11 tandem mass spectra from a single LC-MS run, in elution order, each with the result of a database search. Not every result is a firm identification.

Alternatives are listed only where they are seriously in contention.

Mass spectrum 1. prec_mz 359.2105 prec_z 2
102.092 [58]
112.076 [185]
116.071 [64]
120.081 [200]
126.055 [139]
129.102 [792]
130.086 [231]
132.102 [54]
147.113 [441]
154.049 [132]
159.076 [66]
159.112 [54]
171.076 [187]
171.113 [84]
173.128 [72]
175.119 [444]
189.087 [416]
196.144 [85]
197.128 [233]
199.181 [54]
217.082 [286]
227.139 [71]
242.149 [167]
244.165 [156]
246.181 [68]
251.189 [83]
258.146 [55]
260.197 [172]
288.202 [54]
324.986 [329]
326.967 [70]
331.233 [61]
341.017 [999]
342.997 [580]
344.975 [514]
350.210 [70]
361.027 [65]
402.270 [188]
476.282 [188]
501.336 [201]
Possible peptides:
1. SEVAALK (confident)
Elemental formula: C31H56N8O11; Theoretical neutral mass: 716.4069 Da; Explained intensity: 35%; Observed mass: 716.406 Da; Stretches of unproven order: S1-E2
Fragment ions:
* 147.113 = y1
* 260.197 = y2
* 331.233 = y3
* 402.270 = y4
* 501.336 = y5
* 217.082 = b2
* 129.102 = y1-H2O
* 130.086 = y1-NH3
* 189.087 = a2
* 242.149 = internal VAA

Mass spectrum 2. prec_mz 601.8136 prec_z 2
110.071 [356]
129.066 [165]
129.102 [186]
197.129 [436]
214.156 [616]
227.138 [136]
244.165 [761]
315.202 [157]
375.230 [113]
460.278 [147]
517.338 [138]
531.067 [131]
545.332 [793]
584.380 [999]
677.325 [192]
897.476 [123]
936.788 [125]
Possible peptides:
1. QIGNIM[Oxidation]NTAPK (fairly confident)
Elemental formula: C50H87N15O17S; Theoretical neutral mass: 1201.6125 Da; Explained intensity: 39%; Observed mass: 1201.613 Da; Stretches of unproven order: Q1-I5, M6-T8, P10-K11
Fragment ions:
* 244.165 = y2
* 315.202 = y3
* 677.325 = y6
* 129.102 = y1-H2O
* 227.138 = y2-NH3
* 897.476 = y9-CH4SO
* 214.156 = a2

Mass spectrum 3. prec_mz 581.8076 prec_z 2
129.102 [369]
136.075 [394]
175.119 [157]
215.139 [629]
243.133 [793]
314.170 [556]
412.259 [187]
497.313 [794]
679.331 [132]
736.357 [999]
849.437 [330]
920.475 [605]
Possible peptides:
1. IEALGSSSGSVR (fairly confident)
Elemental formula: C47H83N15O19; Theoretical neutral mass: 1161.5990 Da; Explained intensity: 71%; Observed mass: 1161.601 Da; Stretches of unproven order: I1-E2, S6-V11
Fragment ions:
* 175.119 = y1
* 679.331 = y7
* 736.357 = y8
* 849.437 = y9
* 920.475 = y10
* 243.133 = b2
* 314.170 = b3
* 215.139 = a2

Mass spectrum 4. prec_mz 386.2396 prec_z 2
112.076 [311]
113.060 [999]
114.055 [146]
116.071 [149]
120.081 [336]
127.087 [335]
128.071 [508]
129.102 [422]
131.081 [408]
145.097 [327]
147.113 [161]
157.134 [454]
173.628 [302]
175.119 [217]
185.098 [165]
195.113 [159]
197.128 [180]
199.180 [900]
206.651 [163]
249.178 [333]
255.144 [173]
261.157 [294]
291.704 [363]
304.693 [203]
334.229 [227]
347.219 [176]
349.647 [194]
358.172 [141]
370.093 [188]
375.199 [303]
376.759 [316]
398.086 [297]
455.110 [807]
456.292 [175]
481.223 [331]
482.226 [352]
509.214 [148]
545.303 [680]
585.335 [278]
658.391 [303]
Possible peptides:
1. LLGINNK (confident)
Elemental formula: C34H62N10O10; Theoretical neutral mass: 770.4650 Da; Explained intensity: 25%; Observed mass: 770.465 Da; Stretches of unproven order: G3-I4
Fragment ions:
* 147.113 = y1
* 261.157 = y2
* 375.199 = y3
* 545.303 = y5
* 658.391 = y6
* 129.102 = y1-H2O
* 358.172 = y3-NH3
* 199.180 = a2

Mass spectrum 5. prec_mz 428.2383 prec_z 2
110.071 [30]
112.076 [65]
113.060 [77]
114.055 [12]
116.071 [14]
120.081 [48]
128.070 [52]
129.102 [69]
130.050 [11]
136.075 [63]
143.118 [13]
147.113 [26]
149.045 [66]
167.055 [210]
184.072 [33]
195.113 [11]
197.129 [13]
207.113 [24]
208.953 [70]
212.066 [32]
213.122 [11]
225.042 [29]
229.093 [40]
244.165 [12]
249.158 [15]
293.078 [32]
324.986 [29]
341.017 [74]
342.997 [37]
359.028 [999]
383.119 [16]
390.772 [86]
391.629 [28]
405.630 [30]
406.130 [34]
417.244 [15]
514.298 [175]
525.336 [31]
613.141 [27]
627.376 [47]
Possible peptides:
1. NNLPRLE (leaning)
Observed mass: 854.462 Da
Fragment ions:
* 417.244 = y3
* 514.298 = y4
* 627.376 = y5
* 229.093 = b2
* 130.050 = y1-H2O
* 212.066 = b2-NH3

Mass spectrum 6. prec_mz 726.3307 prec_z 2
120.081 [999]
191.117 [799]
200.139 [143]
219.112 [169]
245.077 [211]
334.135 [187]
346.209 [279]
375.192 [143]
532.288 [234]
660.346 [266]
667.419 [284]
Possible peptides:
1. AFDENSQGAWGAAK (fairly confident)
Elemental formula: C63H90N18O22; Theoretical neutral mass: 1450.6477 Da; Explained intensity: 83%; Observed mass: 1450.647 Da; Stretches of unproven order: A1-F2, D3-Q7, G8-A9, G11-K14
Fragment ions:
* 346.209 = y4
* 532.288 = y5
* 660.346 = y7
* 219.112 = b2
* 200.139 = y2-H2O
* 191.117 = a2
* 245.077 = internal DE
* 120.081 = immonium F

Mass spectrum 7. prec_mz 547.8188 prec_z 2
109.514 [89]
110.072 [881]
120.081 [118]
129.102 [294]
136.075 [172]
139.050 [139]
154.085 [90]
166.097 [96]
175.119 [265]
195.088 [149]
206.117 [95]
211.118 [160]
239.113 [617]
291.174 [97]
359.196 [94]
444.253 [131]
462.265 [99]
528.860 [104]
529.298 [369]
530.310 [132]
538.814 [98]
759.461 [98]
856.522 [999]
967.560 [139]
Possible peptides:
1. HTPSVLALTR (tentative)
Observed mass: 1093.623 Da
Fragment ions:
* 175.119 = y1
* 759.461 = y7
* 856.522 = y8
* 239.113 = b2
* 211.118 = a2
* 538.814 = p-H2O 2+
* 110.072 = immonium H

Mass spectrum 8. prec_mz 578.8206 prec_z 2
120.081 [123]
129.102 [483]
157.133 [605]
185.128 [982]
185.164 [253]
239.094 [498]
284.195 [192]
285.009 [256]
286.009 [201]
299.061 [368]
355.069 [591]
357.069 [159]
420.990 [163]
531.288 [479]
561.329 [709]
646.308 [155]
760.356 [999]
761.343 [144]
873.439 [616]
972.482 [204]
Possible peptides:
1. ALVINDGGREL (confident)
Elemental formula: C49H85N15O17; Theoretical neutral mass: 1155.6248 Da; Explained intensity: 49%; Observed mass: 1155.627 Da; Stretches of unproven order: A1-L2, G7-L11
Fragment ions:
* 531.288 = y5
* 646.308 = y6
* 760.356 = y7
* 873.439 = y8
* 185.128 = b2
* 284.195 = b3
* 157.133 = a2

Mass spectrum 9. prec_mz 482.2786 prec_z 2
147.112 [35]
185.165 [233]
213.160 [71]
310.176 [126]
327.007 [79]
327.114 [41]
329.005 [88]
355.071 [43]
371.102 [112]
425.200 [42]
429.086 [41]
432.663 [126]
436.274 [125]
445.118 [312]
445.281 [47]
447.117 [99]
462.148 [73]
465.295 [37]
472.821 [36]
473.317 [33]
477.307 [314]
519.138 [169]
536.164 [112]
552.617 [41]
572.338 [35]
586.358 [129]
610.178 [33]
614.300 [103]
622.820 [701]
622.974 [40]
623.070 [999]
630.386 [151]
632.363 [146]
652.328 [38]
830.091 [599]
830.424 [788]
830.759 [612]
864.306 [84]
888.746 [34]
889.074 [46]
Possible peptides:
1. LVVNLDYK (leaning)
Observed mass: 962.543 Da
Fragment ions:
* 147.112 = y1
* 310.176 = y2
* 425.200 = y3
* 652.328 = y5
* 213.160 = b2
* 185.165 = a2

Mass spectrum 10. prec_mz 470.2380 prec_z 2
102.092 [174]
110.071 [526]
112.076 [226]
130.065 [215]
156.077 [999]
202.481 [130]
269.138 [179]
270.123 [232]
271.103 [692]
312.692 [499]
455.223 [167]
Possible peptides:
1. QWGLALDH (leaning)
Observed mass: 938.461 Da
Fragment ions:
* 156.077 = y1
* 271.103 = y2
* 455.223 = y4
* 110.071 = immonium H

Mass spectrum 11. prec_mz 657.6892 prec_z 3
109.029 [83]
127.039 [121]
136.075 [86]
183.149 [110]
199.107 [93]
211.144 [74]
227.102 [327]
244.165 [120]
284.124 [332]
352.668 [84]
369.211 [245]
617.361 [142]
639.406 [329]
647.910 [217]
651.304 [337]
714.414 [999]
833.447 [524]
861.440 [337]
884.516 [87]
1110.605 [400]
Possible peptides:
1. TRYTEPIPEGIPVLETR (fairly confident)
Elemental formula: C88H143N23O28; Theoretical neutral mass: 1970.0473 Da; Explained intensity: 76%; Observed mass: 1970.046 Da; Stretches of unproven order: T1-E5, P6-I7, P8-E9, G10-I11, V13-R17
Fragment ions:
* 617.361 = y5
* 714.414 = y6
* 884.516 = y8
* 1110.605 = y10
* 651.304 = b5
* 861.440 = b7
* 833.447 = a7
* 183.149 = internal PI-CO
* 199.107 = internal EP-CO
* 211.144 = internal PI
* 227.102 = internal EP
* 284.124 = internal PEG
* 136.075 = immonium Y

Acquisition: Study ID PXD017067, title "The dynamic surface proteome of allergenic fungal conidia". Live conidia washed in ammonium bicarbonate, shaved with trypsin for 5 min, filtered and dried; secreted proteins purified by C4 SPE and digested. Nano-RSLC C18 reversed-phase, Q Exactive Plus/HF, positive mode, Top10 DDA with HCD. Proteins were proteolysed with trypsin.